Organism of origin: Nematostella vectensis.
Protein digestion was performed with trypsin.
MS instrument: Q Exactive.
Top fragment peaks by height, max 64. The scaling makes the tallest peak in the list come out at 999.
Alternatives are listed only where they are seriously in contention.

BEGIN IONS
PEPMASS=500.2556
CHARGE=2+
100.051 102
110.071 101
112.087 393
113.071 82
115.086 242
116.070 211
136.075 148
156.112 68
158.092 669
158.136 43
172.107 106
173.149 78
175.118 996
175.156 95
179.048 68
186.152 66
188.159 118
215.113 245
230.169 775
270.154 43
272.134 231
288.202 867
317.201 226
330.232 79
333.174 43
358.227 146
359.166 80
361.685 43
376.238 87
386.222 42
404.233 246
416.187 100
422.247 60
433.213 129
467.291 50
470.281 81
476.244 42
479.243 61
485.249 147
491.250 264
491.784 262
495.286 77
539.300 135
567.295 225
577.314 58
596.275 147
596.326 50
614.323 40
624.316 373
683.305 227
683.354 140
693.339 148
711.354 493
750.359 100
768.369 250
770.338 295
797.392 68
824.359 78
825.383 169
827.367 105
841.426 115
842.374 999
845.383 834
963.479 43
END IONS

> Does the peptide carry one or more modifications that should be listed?
Yes, this peptide carries a TMT 6/10/11-plex tag on the N-terminus.

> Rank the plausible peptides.
[TMT6plex]-SSYGSGGR (confident)

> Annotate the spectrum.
[(175.118, "y1"), (230.169, "tag ion"), (158.092, "y1-NH3"), (711.354, "b5"), (112.087, "Imm-R-NH3"), (624.316, "b4"), (491.250, "precursor-H2O^2+"), (768.369, "b6"), (404.233, "b2"), (215.113, "y2-NH3"), (272.134, "y3-NH3"), (683.305, "y7"), (317.201, "b1"), (567.295, "b3"), (825.383, "b7"), (136.075, "Imm-Y"), (693.339, "b5-H2O"), (596.275, "y6"), (683.354, "a5"), (539.300, "a3"), (433.213, "y5"), (750.359, "b6-H2O"), (416.187, "y5-NH3"), (376.238, "a2"), (359.166, "y4-NH3"), (797.392, "a7"), (386.222, "b2-H2O")]

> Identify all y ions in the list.
y1, y5, y6 and y7.

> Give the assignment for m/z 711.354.
The annotation at m/z 711.354 is b5, which stands for the first 5 residues (SSYGS), charge 1+.

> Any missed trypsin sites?
Count: 0.